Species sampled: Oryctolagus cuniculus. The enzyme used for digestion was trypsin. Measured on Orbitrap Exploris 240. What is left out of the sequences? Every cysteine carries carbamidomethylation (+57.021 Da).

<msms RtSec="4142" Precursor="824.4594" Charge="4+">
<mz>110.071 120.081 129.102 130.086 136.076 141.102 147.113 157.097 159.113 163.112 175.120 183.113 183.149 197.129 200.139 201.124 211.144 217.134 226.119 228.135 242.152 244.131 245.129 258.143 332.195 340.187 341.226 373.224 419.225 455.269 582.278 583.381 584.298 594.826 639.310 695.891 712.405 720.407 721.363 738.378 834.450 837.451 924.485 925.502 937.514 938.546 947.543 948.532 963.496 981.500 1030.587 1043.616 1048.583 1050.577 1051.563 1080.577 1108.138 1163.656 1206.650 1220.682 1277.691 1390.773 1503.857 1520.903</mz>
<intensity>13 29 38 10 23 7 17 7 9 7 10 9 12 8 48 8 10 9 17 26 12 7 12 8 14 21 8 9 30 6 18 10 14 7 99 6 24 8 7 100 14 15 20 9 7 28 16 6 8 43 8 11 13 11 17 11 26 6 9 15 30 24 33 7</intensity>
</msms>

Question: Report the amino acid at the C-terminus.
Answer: K, that is, lysine.

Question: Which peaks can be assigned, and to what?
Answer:
y1 +K: 147.113
y3 +GQ: 332.195
y4 +S: 419.225
y6 +GY: 639.310
y7 +V: 738.378
y8 +V: 837.451
y9 +S: 924.485
y10 +G: 981.500
y11 +V: 1080.577
b2 +NI: 228.135
b7: 834.450
b8 +L: 947.543
b9 +T: 1048.583
b11 +TG: 1206.650
b12 +A: 1277.691
b13 +L: 1390.773
b13++: 695.891
b14 +L: 1503.857
b17++ +KPF: 938.546
b19++ +PL: 1043.616
b20++ +E: 1108.138
y1-H2O: 129.102
y1-NH3: 130.086
y2-NH3: 258.143
y7-NH3: 721.363
y10-H2O: 963.496
b9-H2O: 1030.587
b11-H2O++: 594.826
b23-H2O++: 1220.682
a2: 200.139
internal VG: 157.097
internal PL-CO: 183.149
internal PL: 211.144
internal PF-CO: 217.134
internal VGS-H2O: 226.119
internal LQ: 242.152
internal VGS: 244.131
internal PF: 245.129
internal PLE: 340.187
internal KPF: 373.224
internal PFPL: 455.269
immonium H: 110.071
immonium F: 120.081
immonium Y: 136.076

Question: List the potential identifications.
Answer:
  NILQLHDLTTGALLKPFPLEVGSVVGYSGQK: confident

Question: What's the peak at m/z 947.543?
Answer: m/z 947.543 is assigned as b8, that is, the first 8 residues (NILQLHDL), charge 1+.